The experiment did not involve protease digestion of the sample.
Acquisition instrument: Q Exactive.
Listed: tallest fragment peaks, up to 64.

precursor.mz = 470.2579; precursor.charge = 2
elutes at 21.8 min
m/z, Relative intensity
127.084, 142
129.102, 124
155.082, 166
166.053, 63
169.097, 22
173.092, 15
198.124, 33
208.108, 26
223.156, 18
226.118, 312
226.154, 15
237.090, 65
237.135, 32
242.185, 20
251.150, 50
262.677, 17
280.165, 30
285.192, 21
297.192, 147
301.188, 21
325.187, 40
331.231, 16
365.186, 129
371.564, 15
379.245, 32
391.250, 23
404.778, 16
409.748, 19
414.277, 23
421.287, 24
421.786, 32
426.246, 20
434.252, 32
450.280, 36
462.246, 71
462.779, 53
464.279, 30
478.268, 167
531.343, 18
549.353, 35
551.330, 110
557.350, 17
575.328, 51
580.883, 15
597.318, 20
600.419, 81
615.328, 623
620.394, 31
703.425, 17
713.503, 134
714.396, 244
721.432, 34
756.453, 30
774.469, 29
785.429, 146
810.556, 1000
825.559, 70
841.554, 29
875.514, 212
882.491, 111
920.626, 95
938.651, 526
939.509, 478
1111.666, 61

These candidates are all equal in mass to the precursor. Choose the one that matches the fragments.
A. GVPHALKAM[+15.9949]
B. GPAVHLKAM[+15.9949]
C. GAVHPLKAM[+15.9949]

Candidate B.

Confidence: very high
Annotated peaks:
- 166.053: y1
- 237.090: y2
- 365.186: y3
- 478.268: y4
- 615.328: y5
- 714.396: y6
- 785.429: y7
- 882.491: y8
- 155.082: b2
- 226.118: b3
- 325.187: b4
- 462.246: b5
- 575.328: b6
- 703.425: b7
- 774.469: b8
- 173.092: y2-CH4SO
- 301.188: y3-CH4SO
- 551.330: y5-CH4SO
- 721.432: y7-CH4SO
- 208.108: b3-H2O
- 756.453: b8-H2O
- 127.084: a2
- 198.124: a3
- 297.192: a4
- 434.252: a5
- 939.509: precursor
- 379.245: int HLK
- 450.280: int HLKA